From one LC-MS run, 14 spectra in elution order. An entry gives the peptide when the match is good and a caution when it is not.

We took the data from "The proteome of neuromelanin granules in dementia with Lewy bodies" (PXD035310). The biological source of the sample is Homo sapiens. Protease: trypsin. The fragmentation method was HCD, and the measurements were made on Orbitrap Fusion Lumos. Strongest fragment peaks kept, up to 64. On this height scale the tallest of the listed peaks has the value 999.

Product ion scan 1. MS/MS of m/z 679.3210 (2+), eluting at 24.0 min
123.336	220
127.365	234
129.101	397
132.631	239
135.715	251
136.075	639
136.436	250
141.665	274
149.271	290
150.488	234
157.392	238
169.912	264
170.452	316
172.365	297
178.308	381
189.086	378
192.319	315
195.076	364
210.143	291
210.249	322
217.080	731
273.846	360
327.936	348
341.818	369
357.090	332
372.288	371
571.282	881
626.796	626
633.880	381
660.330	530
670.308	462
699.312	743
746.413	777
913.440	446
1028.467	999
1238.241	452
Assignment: SELDTIDSQH[Carbamidomethyl]R [0.30]; else SELDTID[Carbamidomethyl]SQHR [0.10]; else something unlisted [0.60]
Fragment annotation under the best match:
mz,ion
1028.467,y8
571.282,y9++
699.312,y5
217.080,b2
626.796,y10-H2O++
670.308,prec-H2O++
913.440,y7
189.086,a2

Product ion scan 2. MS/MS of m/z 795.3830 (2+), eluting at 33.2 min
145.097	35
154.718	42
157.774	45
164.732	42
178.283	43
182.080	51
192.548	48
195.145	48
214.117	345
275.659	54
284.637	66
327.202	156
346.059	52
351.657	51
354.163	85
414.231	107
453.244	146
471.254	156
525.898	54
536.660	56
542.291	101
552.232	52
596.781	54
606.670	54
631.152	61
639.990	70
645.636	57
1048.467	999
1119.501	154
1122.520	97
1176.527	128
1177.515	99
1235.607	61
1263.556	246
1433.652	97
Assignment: [Carbamidomethyl]-VGLSGAPADAC[Carbamidomethyl]STAQK [0.40]; else something unlisted [0.60]
Fragment annotation:
mz,ion
1048.467,y10
214.117,b2
1263.556,y13
471.254,b5
327.202,b3
1119.501,y11
453.244,b5-H2O
1176.527,y12
414.231,b4
542.291,b6
1433.652,y15

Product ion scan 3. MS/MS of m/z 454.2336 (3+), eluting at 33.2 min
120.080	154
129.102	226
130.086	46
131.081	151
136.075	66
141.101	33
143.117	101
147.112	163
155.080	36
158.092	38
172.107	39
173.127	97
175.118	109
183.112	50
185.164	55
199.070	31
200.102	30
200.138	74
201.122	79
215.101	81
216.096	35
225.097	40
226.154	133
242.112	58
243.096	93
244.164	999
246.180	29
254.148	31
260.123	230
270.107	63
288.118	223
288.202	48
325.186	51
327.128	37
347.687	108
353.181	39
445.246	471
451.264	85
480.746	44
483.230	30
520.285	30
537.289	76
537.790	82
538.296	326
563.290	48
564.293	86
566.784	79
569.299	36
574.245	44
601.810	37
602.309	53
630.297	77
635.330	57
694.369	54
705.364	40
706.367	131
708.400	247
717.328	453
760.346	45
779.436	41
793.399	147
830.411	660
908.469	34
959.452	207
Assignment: [Carbamidomethyl]-TEISFRPNDPK [0.85]; else something unlisted [0.15]
Formula: C59H93N17O20
Error: +0.5 ppm
Share of listed intensity explained: 36%
Protein: Sodium/potassium-transporting ATPase subunit beta-1 (ATP1B1, P05026)
Fragment annotation:
mz,ion
244.164,y2
260.123,a2
129.102,y1-H2O
288.118,b2
147.112,y1
120.080,immonium F
131.081,a1
226.154,y2-H2O
537.790,y9++ M+1
537.289,y9++
270.107,b2-H2O
602.309,y10++ M+1
130.086,y1-NH3
480.746,y8++
327.128,int. PND
601.810,y10++
483.230,int. RPND

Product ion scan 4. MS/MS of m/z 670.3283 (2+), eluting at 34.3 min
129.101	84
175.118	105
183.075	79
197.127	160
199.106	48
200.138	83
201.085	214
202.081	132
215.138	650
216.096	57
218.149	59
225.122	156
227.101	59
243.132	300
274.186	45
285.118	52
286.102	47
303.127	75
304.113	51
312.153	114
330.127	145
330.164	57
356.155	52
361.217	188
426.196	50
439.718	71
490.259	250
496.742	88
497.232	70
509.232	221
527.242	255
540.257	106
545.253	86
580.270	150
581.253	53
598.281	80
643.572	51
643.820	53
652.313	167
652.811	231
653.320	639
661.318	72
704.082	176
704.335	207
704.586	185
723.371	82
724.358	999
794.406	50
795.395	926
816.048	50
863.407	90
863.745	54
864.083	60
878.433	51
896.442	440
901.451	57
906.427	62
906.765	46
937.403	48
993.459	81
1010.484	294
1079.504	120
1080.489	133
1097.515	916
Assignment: ELSNTAAYQ[Deamidated]SVR [0.99]
Formula: C56H90N16O22
Error: +0.4 ppm
Share of listed intensity explained: 71%
Protein: Sialate O-acetylesterase (SIAE, Q9HAT2)
Fragment annotation:
mz,ion
724.358,y6
795.395,y7
1097.515,y10
215.138,a2
653.320,y5
896.442,y8
243.132,b2
1010.484,y9
527.242,b5-H2O
490.259,y4
361.217,y3
225.122,b2-H2O
1080.489,y10-NH3
202.081,int. SN
1079.504,y10-H2O
312.153,b3-H2O
540.257,y10-H2O++
175.118,y1
496.742,y9-H2O++
545.253,b5
993.459,y9-NH3
598.281,b6-H2O
303.127,int. SNT
661.318,prec-H2O++
439.718,y8-H2O++
497.232,y9-NH3++
330.164,b3
216.096,int. NT
285.118,int. SNT-H2O
878.433,y8-H2O
426.196,b4-H2O
274.186,y2

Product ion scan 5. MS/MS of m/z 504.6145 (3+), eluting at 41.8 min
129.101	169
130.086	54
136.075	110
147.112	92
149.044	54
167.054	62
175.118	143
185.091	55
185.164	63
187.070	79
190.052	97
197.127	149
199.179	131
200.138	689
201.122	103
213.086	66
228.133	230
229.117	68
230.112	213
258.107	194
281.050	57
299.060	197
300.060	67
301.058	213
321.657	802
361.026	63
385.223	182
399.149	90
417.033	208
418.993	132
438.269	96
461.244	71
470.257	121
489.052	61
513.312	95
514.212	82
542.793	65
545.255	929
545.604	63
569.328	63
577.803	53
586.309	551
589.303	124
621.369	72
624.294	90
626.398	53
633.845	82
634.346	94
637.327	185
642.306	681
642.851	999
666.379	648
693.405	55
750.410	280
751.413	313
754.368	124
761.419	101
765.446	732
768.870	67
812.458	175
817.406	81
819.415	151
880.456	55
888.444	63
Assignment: [Carbamidomethyl]-GLLSSLDHTSIRR [0.60]; else something unlisted [0.40]
Fragment annotation:
mz,ion
642.851,y11++
200.138,a2
586.309,y10++
228.133,b2
385.223,y6++
175.118,y1
634.346,y11-H2O++ M+1
633.845,y11-H2O++
542.793,y9++

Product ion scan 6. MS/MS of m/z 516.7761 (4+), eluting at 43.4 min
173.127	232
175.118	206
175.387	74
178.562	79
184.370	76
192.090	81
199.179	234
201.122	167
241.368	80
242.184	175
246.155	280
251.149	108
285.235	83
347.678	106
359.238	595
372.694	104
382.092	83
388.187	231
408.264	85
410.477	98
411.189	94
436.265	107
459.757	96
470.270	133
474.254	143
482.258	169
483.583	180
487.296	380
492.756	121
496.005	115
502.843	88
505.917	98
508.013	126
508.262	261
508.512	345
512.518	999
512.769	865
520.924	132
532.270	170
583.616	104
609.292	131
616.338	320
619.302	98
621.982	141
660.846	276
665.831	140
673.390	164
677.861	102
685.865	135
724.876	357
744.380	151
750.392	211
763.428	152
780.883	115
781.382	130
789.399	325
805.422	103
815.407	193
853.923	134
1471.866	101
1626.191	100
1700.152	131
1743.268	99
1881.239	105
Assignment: KIH[Carbamidomethyl]EEEVRELQEQLAR [0.40]; else [Carbamidomethyl]-KIHEEEVRELQEQLAR [0.30]; else K[Carbamidomethyl]IHEEEVRELQEQLAR [0.05]; else something unlisted [0.25]
Fragment annotation under the best match:
mz,ion
512.518,prec-NH3++++
512.769,prec-NH3++++ M+1
359.238,y3
487.296,y4
724.876,b11++
789.399,b12++
616.338,y5
246.155,y2
660.846,b10++
750.392,y12++
175.118,y1
483.583,b11+++
242.184,b2
685.865,y11++
470.270,y4-NH3
781.382,b12-NH3++ M+1
780.883,b12-NH3++
436.265,b3
347.678,b5++

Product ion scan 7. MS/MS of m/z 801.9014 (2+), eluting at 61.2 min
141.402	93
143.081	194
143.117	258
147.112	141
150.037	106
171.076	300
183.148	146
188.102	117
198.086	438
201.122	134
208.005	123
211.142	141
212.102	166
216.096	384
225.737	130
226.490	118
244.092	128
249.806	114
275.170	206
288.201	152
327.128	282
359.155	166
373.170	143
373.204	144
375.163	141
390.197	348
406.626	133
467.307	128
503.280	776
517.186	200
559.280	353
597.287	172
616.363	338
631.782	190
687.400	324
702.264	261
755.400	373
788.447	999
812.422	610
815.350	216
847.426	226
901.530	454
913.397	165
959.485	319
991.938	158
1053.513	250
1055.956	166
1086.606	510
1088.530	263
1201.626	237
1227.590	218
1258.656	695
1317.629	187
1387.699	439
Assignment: [Carbamidomethyl]-GTEGDGQITAILDQK [0.70]; else something unlisted [0.30]
Fragment annotation:
mz,ion
788.447,y7
503.280,y4
1258.656,y12
1086.606,y10
901.530,y8
1387.699,y13
198.086,b2-H2O
216.096,b2
390.197,y3
616.363,y5
687.400,y6
327.128,b3-H2O
702.264,b7
1201.626,y11
815.350,b8
275.170,y2
517.186,b5
373.170,y3-NH3
147.112,y1
244.092,int. DQ
188.102,a2

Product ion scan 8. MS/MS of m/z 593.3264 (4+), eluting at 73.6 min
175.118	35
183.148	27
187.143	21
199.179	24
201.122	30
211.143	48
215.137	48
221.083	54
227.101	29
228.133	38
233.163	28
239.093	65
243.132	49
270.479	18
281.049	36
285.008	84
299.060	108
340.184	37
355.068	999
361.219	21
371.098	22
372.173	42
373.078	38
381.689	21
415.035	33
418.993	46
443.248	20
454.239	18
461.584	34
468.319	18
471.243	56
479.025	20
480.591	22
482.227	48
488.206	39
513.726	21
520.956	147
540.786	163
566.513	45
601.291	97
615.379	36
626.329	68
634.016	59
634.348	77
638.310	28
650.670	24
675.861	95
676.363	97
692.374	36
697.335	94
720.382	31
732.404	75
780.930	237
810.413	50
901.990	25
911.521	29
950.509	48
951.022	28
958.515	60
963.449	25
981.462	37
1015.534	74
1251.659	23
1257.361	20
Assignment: IEEVPELPLVVEDK[Carbamidomethyl]VEGYKK [0.10]; else IEEVPELPLVVEDKVEGYK[Carbamidomethyl]K [0.10]; else IEEVPELPLVVED[Carbamidomethyl]KVEGYKK [0.05]; else IEEVPELPLVVEDKVE[Carbamidomethyl]GYKK [0.05]; else something unlisted [0.70]
Fragment annotation under the best match:
mz,ion
780.930,y13++
520.956,y13+++
676.363,y11++ M+1
675.861,y11++
697.335,b6
634.348,y16+++ M+1
732.404,y12++
626.329,y10++
634.016,y16+++
471.243,b4
810.413,b7
243.132,b2
950.509,y16++
215.137,a2
372.173,b3
340.184,int. PEL
901.990,y15++
1251.659,y10
443.248,a4

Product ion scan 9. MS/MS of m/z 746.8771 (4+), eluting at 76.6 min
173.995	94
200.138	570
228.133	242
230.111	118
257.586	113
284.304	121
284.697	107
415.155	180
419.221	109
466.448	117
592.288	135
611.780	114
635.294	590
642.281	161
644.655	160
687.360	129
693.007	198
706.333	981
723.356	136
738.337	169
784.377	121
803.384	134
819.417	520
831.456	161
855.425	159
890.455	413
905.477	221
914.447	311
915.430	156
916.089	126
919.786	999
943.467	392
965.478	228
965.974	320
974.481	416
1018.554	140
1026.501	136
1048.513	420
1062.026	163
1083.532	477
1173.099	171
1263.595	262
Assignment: [Carbamidomethyl]-VANDNAPEHALRPGFLSTFALATDQGSK [0.35]; else something unlisted [0.65]
Fragment annotation:
mz,ion
919.786,y26+++
706.333,y7
635.294,y6
200.138,a2
819.417,y8
1083.532,b20++
974.481,b18++
890.455,y9
943.467,y27+++
965.974,b18-NH3++
228.133,b2
965.478,b18-H2O++
415.155,int. ANDN
642.281,b6
419.221,y4

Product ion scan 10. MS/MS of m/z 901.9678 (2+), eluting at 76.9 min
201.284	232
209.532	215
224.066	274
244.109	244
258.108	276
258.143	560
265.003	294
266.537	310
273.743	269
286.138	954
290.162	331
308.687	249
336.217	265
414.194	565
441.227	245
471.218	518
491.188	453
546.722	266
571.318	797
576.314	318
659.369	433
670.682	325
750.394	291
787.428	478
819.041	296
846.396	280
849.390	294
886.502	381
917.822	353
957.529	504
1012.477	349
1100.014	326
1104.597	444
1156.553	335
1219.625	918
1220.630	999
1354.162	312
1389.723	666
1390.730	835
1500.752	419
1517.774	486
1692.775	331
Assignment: [Carbamidomethyl]-VEQGLDFAVQGQLDVK [0.60]; else VE[Carbamidomethyl]QGLDFAVQGQLDVK [0.10]; else something unlisted [0.30]
Fragment annotation under the best match:
mz,ion
1220.630,y11 M+1
286.138,b2
1219.625,y11
1390.730,y13 M+1
1389.723,y13
414.194,b3
258.143,a2
471.218,b4
957.529,y9
1517.774,y14
787.428,y7
1104.597,y10
659.369,y6
1500.752,y14-NH3
886.502,y8
750.394,y14-H2O++
846.396,b7
258.108,int. EQ

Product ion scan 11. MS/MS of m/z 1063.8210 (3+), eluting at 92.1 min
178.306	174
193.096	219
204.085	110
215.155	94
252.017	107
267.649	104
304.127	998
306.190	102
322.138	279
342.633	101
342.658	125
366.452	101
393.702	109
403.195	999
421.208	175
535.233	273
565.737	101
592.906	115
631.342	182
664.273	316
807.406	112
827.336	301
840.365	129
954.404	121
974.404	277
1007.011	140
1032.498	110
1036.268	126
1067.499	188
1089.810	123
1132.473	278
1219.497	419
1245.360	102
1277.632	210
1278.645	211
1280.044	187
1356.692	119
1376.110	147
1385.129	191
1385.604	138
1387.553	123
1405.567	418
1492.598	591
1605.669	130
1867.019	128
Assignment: [Carbamidomethyl]-YTVPLPSPVQDSENLSGESGTFYEGTDDK [0.40]; else something unlisted [0.60]
Fragment annotation:
mz,ion
403.195,b3-H2O
304.127,b2-H2O
1492.598,y14
1219.497,y11
1405.567,y13
664.273,y6
827.336,y7
322.138,b2
1132.473,y10
974.404,y8
535.233,y5
193.096,a1
1280.044,y24++
631.342,b5
421.208,b3
1376.110,y26-H2O++
1605.669,y15
1387.553,y13-H2O

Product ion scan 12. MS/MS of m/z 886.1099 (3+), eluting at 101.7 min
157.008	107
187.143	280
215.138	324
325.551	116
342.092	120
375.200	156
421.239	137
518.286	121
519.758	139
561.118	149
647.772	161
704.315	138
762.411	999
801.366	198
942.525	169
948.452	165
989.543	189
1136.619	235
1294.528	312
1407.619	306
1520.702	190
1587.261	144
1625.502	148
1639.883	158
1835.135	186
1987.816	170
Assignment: no peptide assigned

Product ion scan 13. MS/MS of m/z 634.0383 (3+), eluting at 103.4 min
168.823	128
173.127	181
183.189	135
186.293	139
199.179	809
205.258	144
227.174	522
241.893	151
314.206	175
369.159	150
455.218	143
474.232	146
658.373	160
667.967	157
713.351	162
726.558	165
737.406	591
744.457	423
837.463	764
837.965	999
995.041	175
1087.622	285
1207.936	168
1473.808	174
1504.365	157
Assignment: ILSISADIETIGEILK[Carbamidomethyl]K [0.20]; else ILSISADIETIGE[Carbamidomethyl]ILKK [0.15]; else something unlisted [0.65]
Fragment annotation under the best match:
mz,ion
837.965,y15++ M+1
199.179,a2
837.463,y15++
737.406,y13++
227.174,b2
744.457,y6
1087.622,y9
314.206,b3
1473.808,y13
658.373,y11++

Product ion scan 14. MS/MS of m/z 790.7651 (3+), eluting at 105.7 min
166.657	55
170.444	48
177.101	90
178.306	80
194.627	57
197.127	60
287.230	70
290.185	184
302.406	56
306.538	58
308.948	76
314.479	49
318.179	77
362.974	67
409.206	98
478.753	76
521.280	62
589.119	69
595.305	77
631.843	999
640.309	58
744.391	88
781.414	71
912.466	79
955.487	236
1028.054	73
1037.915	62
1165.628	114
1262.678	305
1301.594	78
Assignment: [Carbamidomethyl]-FIPLSEPAPVPPIPNEQQLAR [0.35]; else something unlisted [0.65]
Fragment annotation:
mz,ion
631.843,y11++
1262.678,y11
955.487,y8
290.185,a2
1165.628,y10
177.101,a1
744.391,b6
912.466,b8
595.305,int. PLSEPA
318.179,b2
197.127,int. PV